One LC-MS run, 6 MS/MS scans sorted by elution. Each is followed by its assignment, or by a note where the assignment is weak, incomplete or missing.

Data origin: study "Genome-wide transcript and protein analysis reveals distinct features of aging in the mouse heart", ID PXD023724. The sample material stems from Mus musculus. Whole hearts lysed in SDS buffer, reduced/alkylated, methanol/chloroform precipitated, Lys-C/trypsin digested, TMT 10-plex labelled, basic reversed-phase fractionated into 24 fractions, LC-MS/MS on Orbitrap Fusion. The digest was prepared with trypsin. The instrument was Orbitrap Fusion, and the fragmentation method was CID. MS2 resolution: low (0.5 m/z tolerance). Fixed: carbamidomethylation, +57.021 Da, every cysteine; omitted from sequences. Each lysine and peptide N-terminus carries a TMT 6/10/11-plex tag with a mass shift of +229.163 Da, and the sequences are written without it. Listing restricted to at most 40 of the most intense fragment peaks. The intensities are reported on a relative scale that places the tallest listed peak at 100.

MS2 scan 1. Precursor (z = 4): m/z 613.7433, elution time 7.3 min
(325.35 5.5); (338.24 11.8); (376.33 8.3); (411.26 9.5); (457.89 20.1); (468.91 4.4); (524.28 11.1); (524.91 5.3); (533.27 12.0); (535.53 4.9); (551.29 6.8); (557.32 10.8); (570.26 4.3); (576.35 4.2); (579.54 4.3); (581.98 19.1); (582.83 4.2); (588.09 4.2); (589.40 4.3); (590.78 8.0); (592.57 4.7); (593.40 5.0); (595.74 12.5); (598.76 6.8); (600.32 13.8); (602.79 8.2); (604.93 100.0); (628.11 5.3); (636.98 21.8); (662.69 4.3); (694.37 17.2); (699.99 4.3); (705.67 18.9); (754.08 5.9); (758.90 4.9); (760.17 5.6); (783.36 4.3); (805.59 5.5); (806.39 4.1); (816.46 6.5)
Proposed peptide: VQGREDENDDEDGDSGEYR and a calcium ion in place of two protons (+37.947 Da), position not fixed by the fragments
Match confidence: 90%
Peak identities: y2 338.24, y7++ 411.26, b6++ 457.89, y4 524.28, y9++ 533.27, y10++ 590.78, b9++ 636.98, b10++ 694.37, y12++ 705.67, b11++ 758.90, b12++ 816.46

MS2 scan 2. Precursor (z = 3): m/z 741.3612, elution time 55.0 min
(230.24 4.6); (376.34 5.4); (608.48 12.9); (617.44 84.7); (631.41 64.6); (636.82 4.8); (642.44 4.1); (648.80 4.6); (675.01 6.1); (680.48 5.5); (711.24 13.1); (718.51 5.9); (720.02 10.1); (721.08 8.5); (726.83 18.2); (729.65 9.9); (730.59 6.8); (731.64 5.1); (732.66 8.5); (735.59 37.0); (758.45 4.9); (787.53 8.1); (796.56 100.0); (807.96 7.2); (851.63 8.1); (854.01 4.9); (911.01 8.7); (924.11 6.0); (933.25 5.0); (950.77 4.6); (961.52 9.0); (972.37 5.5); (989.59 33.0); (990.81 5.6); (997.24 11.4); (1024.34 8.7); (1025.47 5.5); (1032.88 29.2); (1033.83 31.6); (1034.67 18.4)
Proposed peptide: unknown

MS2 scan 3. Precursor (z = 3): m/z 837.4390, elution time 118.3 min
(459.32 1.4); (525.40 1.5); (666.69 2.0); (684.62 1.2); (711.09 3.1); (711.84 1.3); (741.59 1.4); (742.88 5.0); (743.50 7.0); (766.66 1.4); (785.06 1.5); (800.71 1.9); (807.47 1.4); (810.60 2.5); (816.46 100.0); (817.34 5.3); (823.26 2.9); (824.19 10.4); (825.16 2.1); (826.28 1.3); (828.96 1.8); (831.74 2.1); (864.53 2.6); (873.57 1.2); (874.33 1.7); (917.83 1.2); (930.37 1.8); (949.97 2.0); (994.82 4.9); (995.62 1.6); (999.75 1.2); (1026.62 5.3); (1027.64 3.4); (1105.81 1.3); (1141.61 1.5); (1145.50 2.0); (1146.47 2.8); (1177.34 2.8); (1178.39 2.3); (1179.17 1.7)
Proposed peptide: unknown

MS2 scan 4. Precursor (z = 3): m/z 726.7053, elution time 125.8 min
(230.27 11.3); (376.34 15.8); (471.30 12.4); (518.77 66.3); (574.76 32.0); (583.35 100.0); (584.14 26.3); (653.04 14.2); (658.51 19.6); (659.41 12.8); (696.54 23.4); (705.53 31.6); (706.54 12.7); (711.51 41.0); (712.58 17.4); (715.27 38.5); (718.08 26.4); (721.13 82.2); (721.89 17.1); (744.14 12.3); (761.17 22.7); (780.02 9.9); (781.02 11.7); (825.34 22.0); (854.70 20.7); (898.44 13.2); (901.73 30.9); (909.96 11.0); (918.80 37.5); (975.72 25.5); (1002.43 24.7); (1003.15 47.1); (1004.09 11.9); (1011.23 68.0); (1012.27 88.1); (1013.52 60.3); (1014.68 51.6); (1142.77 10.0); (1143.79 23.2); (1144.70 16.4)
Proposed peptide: IQIQWDEVQEQLQNR plus a sodium ion in place of a proton (+21.982 Da), site not determined
Match confidence: 90%
Peak identities: b2 471.30, y9++ 583.35, y5 658.51, b9++ 696.54, precursor-H2O+++ 721.13, b10++ 761.17, b11++ 825.34, y13++ 854.70, y14++ 918.80, b14++ 1002.43, b6 1013.52

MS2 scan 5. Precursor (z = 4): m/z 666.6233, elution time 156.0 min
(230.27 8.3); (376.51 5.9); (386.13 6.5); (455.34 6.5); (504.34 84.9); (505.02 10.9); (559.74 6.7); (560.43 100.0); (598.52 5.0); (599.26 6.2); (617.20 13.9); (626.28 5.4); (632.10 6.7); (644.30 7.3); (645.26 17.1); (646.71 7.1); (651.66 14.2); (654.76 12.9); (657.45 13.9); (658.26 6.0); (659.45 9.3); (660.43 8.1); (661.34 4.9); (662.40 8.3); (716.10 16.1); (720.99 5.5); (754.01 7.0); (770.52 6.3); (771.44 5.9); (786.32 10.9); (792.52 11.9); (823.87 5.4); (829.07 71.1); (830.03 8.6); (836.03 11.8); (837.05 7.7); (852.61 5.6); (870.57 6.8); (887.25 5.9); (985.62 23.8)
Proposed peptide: VLIVSEDPELPYMRPPLSK + a sodium ion in place of a proton (+21.982 Da) (site open)
Match confidence: 40%
Peak identities: y12+++ 560.43, b9++ 617.20, y9++ 659.45, precursor-H2O++++ 662.40, y10++ 716.10, y5 770.52, b6-H2O 852.61, b6 870.57, b7 985.62

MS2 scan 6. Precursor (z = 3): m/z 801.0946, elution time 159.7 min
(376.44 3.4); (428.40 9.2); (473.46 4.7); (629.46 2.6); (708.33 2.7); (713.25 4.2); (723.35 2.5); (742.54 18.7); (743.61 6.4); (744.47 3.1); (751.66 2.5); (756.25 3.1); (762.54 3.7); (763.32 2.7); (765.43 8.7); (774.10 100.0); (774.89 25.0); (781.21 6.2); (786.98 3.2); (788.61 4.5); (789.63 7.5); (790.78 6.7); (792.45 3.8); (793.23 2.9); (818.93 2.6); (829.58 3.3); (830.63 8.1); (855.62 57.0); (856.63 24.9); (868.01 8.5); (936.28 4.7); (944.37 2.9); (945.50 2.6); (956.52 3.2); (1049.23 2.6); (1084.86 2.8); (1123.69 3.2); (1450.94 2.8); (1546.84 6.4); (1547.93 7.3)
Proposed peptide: VTGAALIPPPGETALASLGQASE with a sodium ion in place of a proton (+21.982 Da) (unlocalised)
Match confidence: 40%
Peak identities: b7++ 428.40, b5 629.46, b6 742.54, b6 isotope 743.61, y8 762.54, y16++ 774.10, y17++ 830.63, b7 855.62, b7 isotope 856.63, y16 1546.84, y16 isotope 1547.93